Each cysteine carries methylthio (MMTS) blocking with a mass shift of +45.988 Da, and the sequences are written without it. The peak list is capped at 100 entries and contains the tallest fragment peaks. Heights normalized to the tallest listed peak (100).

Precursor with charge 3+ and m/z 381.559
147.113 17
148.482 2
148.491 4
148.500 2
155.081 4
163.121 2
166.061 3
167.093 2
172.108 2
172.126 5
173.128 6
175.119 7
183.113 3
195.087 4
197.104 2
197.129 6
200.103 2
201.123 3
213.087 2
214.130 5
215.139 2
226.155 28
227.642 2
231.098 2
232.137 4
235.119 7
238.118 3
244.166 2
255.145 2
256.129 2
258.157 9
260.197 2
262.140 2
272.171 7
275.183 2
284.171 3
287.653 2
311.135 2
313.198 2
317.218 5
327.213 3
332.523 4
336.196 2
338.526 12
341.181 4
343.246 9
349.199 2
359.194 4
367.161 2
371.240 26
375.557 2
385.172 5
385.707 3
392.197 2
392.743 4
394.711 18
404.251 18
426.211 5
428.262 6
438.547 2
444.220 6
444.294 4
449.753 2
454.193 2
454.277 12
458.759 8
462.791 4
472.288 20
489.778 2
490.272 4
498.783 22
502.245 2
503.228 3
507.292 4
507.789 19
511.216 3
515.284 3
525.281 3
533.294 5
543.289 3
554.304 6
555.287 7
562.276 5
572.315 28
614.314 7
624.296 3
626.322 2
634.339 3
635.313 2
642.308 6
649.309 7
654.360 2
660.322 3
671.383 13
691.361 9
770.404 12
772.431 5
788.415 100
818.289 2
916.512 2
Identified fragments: 147.113: y1 +K | 262.140: y2 +D | 359.194: y3 +P | 572.315: y5 +GR | 671.383: y6 +V | 336.196: y6++ | 772.431: y7 +T | 258.157: b2 +RT | 371.240: b3 +I | 472.288: b4 +T | 392.743: b7++ +VGR | 498.783: b9++ +PD | 341.181: y3-H2O | 554.304: y5-H2O | 555.287: y5-NH3 | 654.360: y6-NH3 | 454.277: b4-H2O | 227.642: b4-H2O++ | 489.778: b9-H2O++ | 490.272: b9-NH3++ | 343.246: a3 | 444.294: a4 | 375.557: p-H2O+++ | 313.198: int(VGR) | 426.211: int(GRPD)
Best candidate: RTITVGRPDK
Confidence: secure
Not ruled out: none found
Mods: none
Chemical formula: C48H87N17O15
Monoisotopic mass: 1141.6568 Da
Species: Mus musculus
Precursor neutral mass: 1141.655 Da
Apparently also in the isolation window: GAPKPGTESGLK [z=3] - 260.197: y2 | 317.218: y3 | 404.251: y4 | 533.294: y5 | 634.339: y6 | 691.361: y7 | 788.415: y8 | 916.512: y9

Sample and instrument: This sample is of Mus musculus origin. The sample: strain: TSGFP trophoblast stem cell line; material: trophoblast stem cells; genotype: Tbl1x-3xFlag overexpression; treatment: PD0325901; dose: 3 µM; extract: anti-FLAG co-immunoprecipitation of nuclear extract, on-bead digest; method: Orbitrap Fusion Lumos. Proteins were proteolysed with trypsin. The fragmentation method was HCD.